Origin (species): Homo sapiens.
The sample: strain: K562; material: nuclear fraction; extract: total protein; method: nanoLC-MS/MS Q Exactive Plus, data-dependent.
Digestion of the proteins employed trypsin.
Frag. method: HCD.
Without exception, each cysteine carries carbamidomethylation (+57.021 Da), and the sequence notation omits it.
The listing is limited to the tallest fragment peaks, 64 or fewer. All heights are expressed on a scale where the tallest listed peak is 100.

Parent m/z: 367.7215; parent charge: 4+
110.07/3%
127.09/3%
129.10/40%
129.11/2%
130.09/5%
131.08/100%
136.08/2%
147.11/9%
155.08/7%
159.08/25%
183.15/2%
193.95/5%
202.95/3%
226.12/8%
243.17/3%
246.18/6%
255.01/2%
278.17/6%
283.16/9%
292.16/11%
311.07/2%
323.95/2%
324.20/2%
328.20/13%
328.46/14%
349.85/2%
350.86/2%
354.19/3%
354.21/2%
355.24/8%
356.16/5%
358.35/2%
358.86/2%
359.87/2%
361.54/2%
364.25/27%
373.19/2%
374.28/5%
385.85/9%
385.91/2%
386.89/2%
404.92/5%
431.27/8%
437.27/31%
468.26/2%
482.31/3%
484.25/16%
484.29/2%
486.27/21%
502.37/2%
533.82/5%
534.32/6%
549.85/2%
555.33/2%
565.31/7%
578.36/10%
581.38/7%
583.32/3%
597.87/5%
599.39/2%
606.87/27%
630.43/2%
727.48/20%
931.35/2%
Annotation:
127.09,internal-PG-CO
129.10,y1-H2O
130.09,y1-NH3
131.08,a2
147.11,y1
155.08,internal-PG
159.08,b2
226.12,internal-PQ
243.17,y4-NH3++
246.18,y2
328.20,y13++++
328.46,y13++++ iso1
354.21,internal-PQK
356.16,internal-PGGGS
364.25,y6++
374.28,y3
385.91,y11+++
404.92,y12+++
437.27,y13+++
482.31,internal-PQKK
484.25,internal-PGGGSK
502.37,y4
549.85,y10++
578.36,y11++
581.38,internal-PQKKV
597.87,y12-H2O++
606.87,y12++
630.43,y5
727.48,y6
Ranked matches:
  SAPGGGSKVPQKKVK (prob. 99%)
Modified residues: none
Chemical formula: C64H114N20O19
Theoretical neutral mass: 1466.8569 Da
Matched intensity: 73%
Bonds covered: 10 of 14
Protein: Nucleophosmin (NPM1, P06748)
Observed mass: 1466.857 Da
Order not fixed by the main ion series: S1-A2, G6-V9